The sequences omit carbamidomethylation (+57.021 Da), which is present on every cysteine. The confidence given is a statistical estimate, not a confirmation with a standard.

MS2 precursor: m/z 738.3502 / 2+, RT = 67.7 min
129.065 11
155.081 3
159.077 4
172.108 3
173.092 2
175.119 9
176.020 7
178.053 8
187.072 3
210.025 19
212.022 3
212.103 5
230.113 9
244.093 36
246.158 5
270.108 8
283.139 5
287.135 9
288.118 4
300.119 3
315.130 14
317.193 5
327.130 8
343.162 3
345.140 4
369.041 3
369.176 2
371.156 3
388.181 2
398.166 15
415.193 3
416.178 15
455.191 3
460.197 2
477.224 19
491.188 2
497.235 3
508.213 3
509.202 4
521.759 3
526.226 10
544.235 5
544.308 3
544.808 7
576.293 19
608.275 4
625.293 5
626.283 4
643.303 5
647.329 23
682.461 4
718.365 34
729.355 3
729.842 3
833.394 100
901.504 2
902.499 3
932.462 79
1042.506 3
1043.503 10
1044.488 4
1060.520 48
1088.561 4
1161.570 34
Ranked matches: {"GADATQVDAAVCAAR": "very strong"}
PTMs: only the fixed ones; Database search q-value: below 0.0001; Protein match: N-succinylglutamate 5-semialdehyde dehydrogenase (astD, O50174); Residues: 34-48; Precursor neutral mass: 1474.686 Da; Residues the ladder does not order: G1-A2
Peak assignments:
mz,ion
175.119,y1
246.158,y2
317.193,y3
477.224,y4
576.293,y5
647.329,y6
718.365,y7
833.394,y8
932.462,y9
1060.520,y10
1161.570,y11
129.065,b2
244.093,b3
315.130,b4
416.178,b5
544.235,b6
643.303,b7
460.197,y4-NH3
1042.506,y10-H2O
1043.503,y10-NH3
521.759,y10-H2O^2
398.166,b5-H2O
526.226,b6-H2O
625.293,b7-H2O
626.283,b7-NH3
287.135,a4
388.181,a5
729.842,precursor-NH3^2
155.081,int. AT-H2O
159.077,int. AD-CO
173.092,int. AT
187.072,int. AD
212.103,int. TQ-H2O
230.113,int. TQ
270.108,int. DAT-H2O
288.118,int. DAT
343.162,int. QVD

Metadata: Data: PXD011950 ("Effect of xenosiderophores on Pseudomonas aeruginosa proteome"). Taxonomy: Pseudomonas aeruginosa PAO1. Cells lysed by sonication; protein precipitated with ammonium acetate in methanol, reduced, alkylated and digested with trypsin; nanoLC-MS/MS on an EASY-nLC 1000 with a Q Exactive Plus, label-free shotgun proteomics. Sample details: strain: PAO1; material: cell lysate; medium: iron-starvation medium. The proteins underwent trypsin digestion.